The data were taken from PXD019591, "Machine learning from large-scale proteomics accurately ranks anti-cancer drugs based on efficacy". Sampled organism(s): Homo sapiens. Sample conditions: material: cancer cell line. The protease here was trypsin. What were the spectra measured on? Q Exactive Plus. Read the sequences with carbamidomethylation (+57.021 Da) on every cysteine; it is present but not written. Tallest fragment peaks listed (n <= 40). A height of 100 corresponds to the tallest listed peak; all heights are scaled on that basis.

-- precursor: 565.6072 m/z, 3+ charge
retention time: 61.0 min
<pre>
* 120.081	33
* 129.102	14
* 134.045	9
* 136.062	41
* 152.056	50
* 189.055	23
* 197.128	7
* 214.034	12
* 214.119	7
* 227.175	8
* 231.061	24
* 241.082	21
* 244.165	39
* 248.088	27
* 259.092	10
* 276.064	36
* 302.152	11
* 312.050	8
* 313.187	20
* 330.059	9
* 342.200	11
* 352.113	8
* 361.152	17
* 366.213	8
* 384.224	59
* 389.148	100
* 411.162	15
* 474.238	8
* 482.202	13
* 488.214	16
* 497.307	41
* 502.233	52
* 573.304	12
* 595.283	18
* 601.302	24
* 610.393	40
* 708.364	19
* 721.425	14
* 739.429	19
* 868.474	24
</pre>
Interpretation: CDILVQEELLAS[+79.9663]PK [confident, 99%]
Chemical formula: C70H120N17O27PS
Mass error: -0.0 ppm
Matched intensity: 67%
Backbone bonds with an ion: 9 of 13
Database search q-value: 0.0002
Organism: Homo sapiens
Residues the ladder does not order: C1-D2, Q6-E8, P13-K14
Fragment annotation: 389.148 is b(3), 384.224 is y(4)-H3PO4, 502.233 is b(4), 497.307 is y(5)-H3PO4, 610.393 is y(6)-H3PO4, 244.165 is y(2), 276.064 is b(2), 868.474 is y(8)-H3PO4, 601.302 is b(5), 241.082 is int. EE-H2O, 313.187 is y(3)-H3PO4, 708.364 is y(6), 739.429 is y(7)-H3PO4, 595.283 is y(5), 361.152 is a(3), 411.162 is y(3), 129.102 is y(1)-H2O, 482.202 is y(4), 573.304 is a(5), 342.200 is int. DIL, 259.092 is int. EE, 227.175 is int. IL, 474.238 is a(4)